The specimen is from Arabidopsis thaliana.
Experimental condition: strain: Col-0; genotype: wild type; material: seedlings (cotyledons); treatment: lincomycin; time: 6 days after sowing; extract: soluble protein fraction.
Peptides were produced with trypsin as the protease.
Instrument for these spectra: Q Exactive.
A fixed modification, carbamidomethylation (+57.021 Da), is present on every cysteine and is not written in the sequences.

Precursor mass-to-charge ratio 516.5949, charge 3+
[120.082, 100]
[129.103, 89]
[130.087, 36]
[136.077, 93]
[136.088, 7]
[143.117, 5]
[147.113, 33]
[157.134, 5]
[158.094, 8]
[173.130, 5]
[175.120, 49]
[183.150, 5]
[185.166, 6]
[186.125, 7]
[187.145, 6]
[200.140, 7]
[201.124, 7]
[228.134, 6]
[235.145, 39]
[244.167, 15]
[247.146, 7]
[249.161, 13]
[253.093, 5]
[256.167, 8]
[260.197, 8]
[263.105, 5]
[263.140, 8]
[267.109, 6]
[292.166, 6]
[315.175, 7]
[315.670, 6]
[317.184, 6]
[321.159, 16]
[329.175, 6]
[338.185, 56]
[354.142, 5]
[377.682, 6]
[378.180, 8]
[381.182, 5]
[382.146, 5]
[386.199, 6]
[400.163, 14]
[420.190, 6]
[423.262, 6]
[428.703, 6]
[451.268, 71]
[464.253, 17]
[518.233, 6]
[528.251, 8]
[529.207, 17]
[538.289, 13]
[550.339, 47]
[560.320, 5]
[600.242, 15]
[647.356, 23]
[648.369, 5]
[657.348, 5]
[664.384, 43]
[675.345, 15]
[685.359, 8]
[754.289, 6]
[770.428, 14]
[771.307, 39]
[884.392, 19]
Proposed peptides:
* FDHEAGNLNVLYR | almost certain
Modifications: none
Molecular formula: C69H102N20O21
Mass error: +6.5 ppm
Share of listed intensity explained: 57%
Bonds covered: 10 of 12
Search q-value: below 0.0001
Observed mass: 1546.763 Da
Residues whose order the peaks leave open: F1-D2, G6-N7
Peaks accounted for:
120.082	imm F
136.077	imm Y
158.094	y1-NH3+
175.120	y1+
200.140	int NL-CO
228.134	int NL
253.093	int DH
263.105	b2+
267.109	int HE
321.159	y2-NH3+
338.185	y2+
382.146	b3-H2O+
400.163	b3+
451.268	y3+
529.207	b4+
550.339	y4+
600.242	b5+
647.356	y5-NH3+
664.384	y5+
754.289	b7-NH3+
771.307	b7+
884.392	b8+